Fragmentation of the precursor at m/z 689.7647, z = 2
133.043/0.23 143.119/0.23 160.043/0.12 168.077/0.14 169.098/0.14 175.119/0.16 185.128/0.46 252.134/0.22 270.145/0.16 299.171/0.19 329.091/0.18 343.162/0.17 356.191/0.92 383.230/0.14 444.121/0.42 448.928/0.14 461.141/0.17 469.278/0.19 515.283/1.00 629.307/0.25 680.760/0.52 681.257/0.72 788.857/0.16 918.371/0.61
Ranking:
1) QGC[Carbamidomethyl]DC[Carbamidomethyl]EC[Carbamidomethyl]LGGGR[Label:13C(6)15N(4)] [high, 99%]
PTMs: carbamidomethylation on C3, carbamidomethylation on C5, carbamidomethylation on C7 and a heavy SILAC label on R12
Molecular formula: C43[13C]6H81N15[15N]4O21S3
Theoretical neutral mass: 1377.5099 Da
Matched intensity: 65%
Cleavages seen: 6 of 11
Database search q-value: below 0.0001
Measured neutral mass: 1377.515 Da
What each peak is: 133.043 -> imm(C(cam)), 168.077 -> b2-18, 185.128 -> y1, 299.171 -> y3, 329.091 -> b3-17, 356.191 -> y4, 444.121 -> b4-17, 461.141 -> b4, 469.278 -> y5, 629.307 -> y6, 680.760 -> parent-18^2+, 681.257 -> parent-17^2+, 918.371 -> y8

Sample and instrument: Conditions of this sample: organism: Homo sapiens; hepatitis C virus; strain: Huh7.5; material: cell lysate streptavidin pull-down; extract: biotinylated proteins, streptavidin enrichment, in-gel trypsin digest. Digested with trypsin. Instrument and fragmentation method: Q Exactive, HCD.